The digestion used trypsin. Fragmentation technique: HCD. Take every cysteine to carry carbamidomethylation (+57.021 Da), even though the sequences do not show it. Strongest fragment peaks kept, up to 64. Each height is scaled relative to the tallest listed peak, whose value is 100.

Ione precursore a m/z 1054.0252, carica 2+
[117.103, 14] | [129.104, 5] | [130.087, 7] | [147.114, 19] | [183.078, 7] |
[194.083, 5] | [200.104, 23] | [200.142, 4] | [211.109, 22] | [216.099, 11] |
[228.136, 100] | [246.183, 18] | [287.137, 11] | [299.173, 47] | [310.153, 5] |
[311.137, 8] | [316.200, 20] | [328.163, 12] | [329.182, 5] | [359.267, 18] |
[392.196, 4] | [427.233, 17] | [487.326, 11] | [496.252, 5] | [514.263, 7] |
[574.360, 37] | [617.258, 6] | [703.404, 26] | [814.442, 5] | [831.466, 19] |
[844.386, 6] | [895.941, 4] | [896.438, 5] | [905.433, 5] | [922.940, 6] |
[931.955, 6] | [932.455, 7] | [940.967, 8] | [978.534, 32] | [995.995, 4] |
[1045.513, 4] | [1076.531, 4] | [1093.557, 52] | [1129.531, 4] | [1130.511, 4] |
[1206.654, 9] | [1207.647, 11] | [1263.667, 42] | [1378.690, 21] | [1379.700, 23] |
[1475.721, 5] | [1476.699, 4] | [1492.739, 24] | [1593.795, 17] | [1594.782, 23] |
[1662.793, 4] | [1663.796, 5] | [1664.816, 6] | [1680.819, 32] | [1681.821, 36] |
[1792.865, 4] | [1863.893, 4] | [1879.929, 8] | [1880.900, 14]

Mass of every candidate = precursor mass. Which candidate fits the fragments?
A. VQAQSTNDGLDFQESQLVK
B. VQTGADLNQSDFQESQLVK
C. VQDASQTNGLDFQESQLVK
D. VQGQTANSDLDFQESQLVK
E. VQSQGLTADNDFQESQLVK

Choose A, VQAQSTNDGLDFQESQLVK. The number of matched b and y ions is 22 for A, 13 for B, 15 for C, 15 for D and 14 for E.

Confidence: firm
Annotation: b2 at 228.14 | y9 at 1093.56 | b3 at 299.17 | y11 at 1263.67 | y5 at 574.36 | y15 M+1 at 1681.82 | y8 at 978.53 | y15 at 1680.82 | y6 at 703.40 | y13 at 1492.74 | int. QA at 200.10 | y12 M+1 at 1379.70 | b2-NH3 at 211.11 | y12 at 1378.69 | y1 at 147.11 | y7 at 831.47 | y3 at 359.27 | y2 at 246.18 | b4 at 427.23 | y14 at 1593.80 | int. QAQ at 328.16 | y4 at 487.33 | int. AQS at 287.14 | int. QS at 216.10 | y10 at 1206.65 | y17 at 1879.93 | b5 at 514.26 | y1-NH3 at 130.09 | y17-NH3²⁺ M+1 at 932.46 | b8 at 844.39 | y17-NH3²⁺ at 931.96 | y1-H2O at 129.10 | y16-NH3²⁺ at 896.44 | y7-NH3 at 814.44 | y15-NH3 at 1663.80 | y13-NH3 at 1475.72 | int. SQL at 329.18 | b5-H2O at 496.25 | a2 at 200.14 | y15-H2O at 1662.79 | b11 at 1129.53 | precursor-NH3²⁺ at 1045.51 | y9-NH3 at 1076.53 | y16-H2O²⁺ at 895.94